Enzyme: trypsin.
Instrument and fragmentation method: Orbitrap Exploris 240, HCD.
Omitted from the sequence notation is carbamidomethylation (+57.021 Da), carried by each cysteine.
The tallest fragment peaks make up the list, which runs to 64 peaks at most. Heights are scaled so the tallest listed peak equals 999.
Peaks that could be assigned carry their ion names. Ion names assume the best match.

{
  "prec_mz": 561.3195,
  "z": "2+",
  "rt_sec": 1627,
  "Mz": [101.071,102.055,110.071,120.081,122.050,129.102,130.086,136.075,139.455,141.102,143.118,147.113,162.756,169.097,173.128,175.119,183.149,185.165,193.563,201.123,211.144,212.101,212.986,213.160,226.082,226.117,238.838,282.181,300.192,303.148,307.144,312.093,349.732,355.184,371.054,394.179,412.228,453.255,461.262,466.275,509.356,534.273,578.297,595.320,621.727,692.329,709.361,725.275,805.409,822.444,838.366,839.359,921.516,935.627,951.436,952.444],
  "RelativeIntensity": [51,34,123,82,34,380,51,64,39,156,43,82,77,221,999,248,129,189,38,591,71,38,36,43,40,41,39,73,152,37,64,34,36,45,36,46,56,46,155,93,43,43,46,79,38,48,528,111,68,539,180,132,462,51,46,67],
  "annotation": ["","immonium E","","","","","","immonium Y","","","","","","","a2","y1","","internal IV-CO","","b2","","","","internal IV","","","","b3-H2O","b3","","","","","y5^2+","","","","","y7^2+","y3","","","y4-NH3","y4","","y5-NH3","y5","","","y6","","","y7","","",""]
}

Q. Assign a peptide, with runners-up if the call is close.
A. SIVLNEYKR
Confidence: 99%

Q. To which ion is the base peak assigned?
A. m/z 173.128 corresponds to a2, i.e. the first 2 residues (SI), charge 1+, minus CO.

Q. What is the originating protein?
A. Polyribonucleotide nucleotidyltransferase 1, mitochondrial (PNPT1, Q8TCS8), residues 350 to 358.

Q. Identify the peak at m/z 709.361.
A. The peak at m/z 709.361 is y5: the last 5 residues (NEYKR), charge 1+.